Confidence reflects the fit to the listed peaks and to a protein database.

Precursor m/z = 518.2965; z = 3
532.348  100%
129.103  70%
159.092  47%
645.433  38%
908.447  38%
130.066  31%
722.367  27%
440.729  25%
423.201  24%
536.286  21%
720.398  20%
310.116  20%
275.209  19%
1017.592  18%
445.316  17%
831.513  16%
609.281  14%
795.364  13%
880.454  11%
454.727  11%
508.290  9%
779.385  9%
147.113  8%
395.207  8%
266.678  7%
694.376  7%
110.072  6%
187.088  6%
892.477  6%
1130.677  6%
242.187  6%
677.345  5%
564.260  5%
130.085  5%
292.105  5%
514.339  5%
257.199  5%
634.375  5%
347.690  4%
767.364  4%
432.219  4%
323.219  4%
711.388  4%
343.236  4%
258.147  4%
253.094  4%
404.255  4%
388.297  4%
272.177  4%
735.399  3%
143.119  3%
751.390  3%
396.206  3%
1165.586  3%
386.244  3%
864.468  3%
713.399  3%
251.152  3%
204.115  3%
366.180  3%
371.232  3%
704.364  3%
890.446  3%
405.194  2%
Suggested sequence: IGDHIWWISGLKK
Estimated confidence: confident, 99%
Chemical formula: C75H113N19O17; Monoisotopic mass: 1551.8562 Da; Protein: NAD-dependent epimerase (C3Y92_03590, A0A4P6HGZ1); Measured neutral mass: 1551.868 Da; Order not fixed by the main ion series: G2-D3
Identified fragments: 532.348 [y5] | 129.103 [y1-H2O] | 159.092 [immonium W] | 645.433 [y6] | 908.447 [b7] | 722.367 [b6] | 423.201 [b4] | 536.286 [b5] | 720.398 [y12 2+] | 310.116 [int(GDH)] | 275.209 [y2] | 1017.592 [y8] | 445.316 [y4] | 831.513 [y7] | 880.454 [a7] | 454.727 [b7 2+] | 508.290 [a5] | 147.113 [y1] | 395.207 [a4] | 266.678 [y5 2+] | 694.376 [a6] | 110.072 [immonium H] | 1130.677 [y9] | 242.187 [int(LK)] | 130.085 [y1-NH3] | 514.339 [y5-H2O] | 257.199 [y2-H2O] | 634.375 [y10 2+] | 323.219 [y6 2+] | 711.388 [y12-H2O 2+] | 258.147 [a3] | 253.094 [int(DH)] | 388.297 [y3] | 143.119 [a2] | 1165.586 [b10] | 386.244 [int(SGLK)] | 251.152 [int(HI)] | 366.180 [int(DHI)] | 371.232 [int(ISGL)] | 405.194 [b4-H2O]

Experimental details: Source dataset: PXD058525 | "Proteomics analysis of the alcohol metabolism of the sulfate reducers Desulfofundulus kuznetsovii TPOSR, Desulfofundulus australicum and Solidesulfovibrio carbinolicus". Sample conditions: material: cells; genotype: wild type; treatment: electron donor: methanol; dose: 20 mM; medium: sulfate basal medium with cobalt and vitamin B12; time: mid-exponential phase. Proteins were subjected to digestion with trypsin. Instrument and fragmentation method: Orbitrap Exploris 480, HCD.